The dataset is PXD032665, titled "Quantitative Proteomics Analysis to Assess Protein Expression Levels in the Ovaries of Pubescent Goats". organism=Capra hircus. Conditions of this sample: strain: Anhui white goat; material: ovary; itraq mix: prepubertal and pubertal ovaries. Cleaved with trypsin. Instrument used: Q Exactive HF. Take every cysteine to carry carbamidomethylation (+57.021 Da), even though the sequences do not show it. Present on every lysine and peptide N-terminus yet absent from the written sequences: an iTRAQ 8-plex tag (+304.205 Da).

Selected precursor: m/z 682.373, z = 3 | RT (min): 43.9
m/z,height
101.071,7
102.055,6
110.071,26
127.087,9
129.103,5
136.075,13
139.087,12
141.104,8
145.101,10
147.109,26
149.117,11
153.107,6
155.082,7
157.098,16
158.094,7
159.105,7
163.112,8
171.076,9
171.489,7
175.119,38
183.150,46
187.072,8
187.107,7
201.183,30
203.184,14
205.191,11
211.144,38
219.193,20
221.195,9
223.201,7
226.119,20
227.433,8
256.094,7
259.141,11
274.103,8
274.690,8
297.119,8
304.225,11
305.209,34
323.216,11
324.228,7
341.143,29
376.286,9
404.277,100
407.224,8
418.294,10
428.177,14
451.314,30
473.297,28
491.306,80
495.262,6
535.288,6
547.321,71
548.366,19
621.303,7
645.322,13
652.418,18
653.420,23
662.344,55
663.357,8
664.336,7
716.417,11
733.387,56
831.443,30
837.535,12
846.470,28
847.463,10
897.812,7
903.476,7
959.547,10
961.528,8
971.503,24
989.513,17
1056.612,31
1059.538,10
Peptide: VSPQDASPLLAN[Deamidated]GTLTR
Confidence in the match: very high
Modified residues: deamidation on N12 | Elemental formula: C81[13C]7H149N24[15N]O30 | Theoretical neutral mass: 2044.1107 Da | Explained intensity: 62% | Bonds covered: 11 of 16 | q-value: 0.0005 | Measured neutral mass: 2044.097 Da
Fragment assignments: 101.071 -> immonium Q, 158.094 -> y1-NH3, 175.119 -> y1, 183.150 -> PL-CO internal, 187.072 -> DA internal, 211.144 -> PL internal, 226.119 -> PQ internal, 256.094 -> DAS-H2O internal, 259.141 -> y2-NH3, 274.103 -> DAS internal, 305.209 -> tag ion, 324.228 -> PLL internal, 341.143 -> PQD internal, 376.286 -> a1, 404.277 -> b1, 428.177 -> SPQD internal, 473.297 -> b2-H2O, 491.306 -> b2, 547.321 -> y5, 645.322 -> y6-NH3, 662.344 -> y6, 716.417 -> b4, 733.387 -> y7, 831.443 -> b5, 846.470 -> y8, 959.547 -> y9, 961.528 -> a7, 971.503 -> b7-H2O, 989.513 -> b7, 1056.612 -> y10